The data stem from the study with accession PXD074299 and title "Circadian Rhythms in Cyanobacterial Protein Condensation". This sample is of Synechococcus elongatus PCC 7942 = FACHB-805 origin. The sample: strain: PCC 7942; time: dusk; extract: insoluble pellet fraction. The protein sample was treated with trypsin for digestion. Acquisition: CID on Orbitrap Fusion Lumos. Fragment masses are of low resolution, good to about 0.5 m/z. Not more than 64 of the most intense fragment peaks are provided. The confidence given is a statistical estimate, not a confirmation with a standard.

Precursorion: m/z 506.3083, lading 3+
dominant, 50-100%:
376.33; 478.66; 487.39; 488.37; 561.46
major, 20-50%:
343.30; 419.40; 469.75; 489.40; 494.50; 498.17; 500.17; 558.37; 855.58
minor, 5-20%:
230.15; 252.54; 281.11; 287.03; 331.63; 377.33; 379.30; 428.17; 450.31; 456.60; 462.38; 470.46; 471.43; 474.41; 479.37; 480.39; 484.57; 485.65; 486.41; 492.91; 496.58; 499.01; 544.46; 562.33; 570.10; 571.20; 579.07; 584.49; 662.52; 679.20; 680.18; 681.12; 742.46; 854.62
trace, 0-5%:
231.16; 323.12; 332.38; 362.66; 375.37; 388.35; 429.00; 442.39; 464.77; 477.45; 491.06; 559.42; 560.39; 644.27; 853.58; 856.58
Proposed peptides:
* (tmt)-SQLPSLTGQK(tmt) - confident
PTMs: a TMT 6/10/11-plex tag on the N-terminus and a TMT 6/10/11-plex tag on K10 | Theoretical neutral mass: 1515.9026 Da | Matched intensity: 47% | Backbone bonds with an ion: 5 of 9 | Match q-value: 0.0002 | From protein: phosphoglucomutase (alpha-D-glucose-1,6-bisphosphate-dependent) (Synpcc7942_0156, Q31RY1) | Taxon: Synechococcus elongatus | Order not shown by the fragments: S1-L3, P4-S5, G8-Q9
Fragment assignments:
m/z 376.33: y(1)
m/z 561.46: y(3)
m/z 662.52: y(4)
m/z 388.35: y(5)²⁺
m/z 558.37: b(3)
m/z 742.46: b(5)
m/z 855.58: b(6)
m/z 478.66: b(7)²⁺
m/z 486.41: y(2)-H2O
m/z 487.39: y(2)-NH3
m/z 379.30: y(5)-H2O²⁺
m/z 471.43: y(7)-H2O²⁺
m/z 419.40: b(6)-H2O²⁺
m/z 377.33: y(1) M+1
m/z 559.42: b(3) M+1
m/z 562.33: y(3) M+1
m/z 856.58: b(6) M+1